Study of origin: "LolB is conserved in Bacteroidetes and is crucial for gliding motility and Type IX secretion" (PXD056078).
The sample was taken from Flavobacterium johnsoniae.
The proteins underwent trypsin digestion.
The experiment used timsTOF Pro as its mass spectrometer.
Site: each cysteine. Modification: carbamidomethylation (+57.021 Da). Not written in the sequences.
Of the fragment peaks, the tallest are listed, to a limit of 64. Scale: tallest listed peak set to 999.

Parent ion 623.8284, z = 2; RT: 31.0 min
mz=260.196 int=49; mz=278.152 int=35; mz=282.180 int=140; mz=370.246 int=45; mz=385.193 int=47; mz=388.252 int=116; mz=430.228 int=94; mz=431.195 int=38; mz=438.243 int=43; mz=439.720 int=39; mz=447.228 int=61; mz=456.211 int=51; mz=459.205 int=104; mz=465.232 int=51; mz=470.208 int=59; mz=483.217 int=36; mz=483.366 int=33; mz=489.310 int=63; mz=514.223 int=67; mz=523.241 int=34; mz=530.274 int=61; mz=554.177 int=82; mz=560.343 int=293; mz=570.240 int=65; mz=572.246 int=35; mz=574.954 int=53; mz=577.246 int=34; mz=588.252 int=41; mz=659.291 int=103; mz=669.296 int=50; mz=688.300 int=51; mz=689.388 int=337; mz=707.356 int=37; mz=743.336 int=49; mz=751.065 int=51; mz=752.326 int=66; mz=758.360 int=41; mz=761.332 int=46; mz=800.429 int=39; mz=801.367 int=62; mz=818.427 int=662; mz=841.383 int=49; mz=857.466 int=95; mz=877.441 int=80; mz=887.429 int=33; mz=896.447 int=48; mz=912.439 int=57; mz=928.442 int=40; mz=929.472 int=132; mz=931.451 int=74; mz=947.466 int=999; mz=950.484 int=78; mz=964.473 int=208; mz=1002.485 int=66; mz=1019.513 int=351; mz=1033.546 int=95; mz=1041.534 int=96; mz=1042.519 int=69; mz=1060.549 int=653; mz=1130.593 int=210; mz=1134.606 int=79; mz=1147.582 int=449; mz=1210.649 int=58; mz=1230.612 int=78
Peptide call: VSLEEEATQLK
Certainty: firm
Mods: none
Formula: C53H91N13O21
Precursor error: -2.4 ppm
Matched intensity: 57%
Backbone bonds with an ion: 9 of 10
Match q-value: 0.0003
Observed mass: 1245.642 Da
Cleavage: one end was not made by the enzyme
Stretches of unproven order: L10-K11
Fragment annotation: y2 260.196 | y3 388.252 | y4 489.310 | y5 560.343 | y6 689.388 | y7 818.427 | y8 947.466 | y9 1060.549 | y10 1147.582 | b7 758.360 | y3-H2O 370.246 | y7-H2O 800.429 | y8-H2O 929.472 | y8-H2O++ 465.232 | b3-H2O 282.180 | b6-H2O 669.296 | b8-H2O 841.383 | int(SLEE) 459.205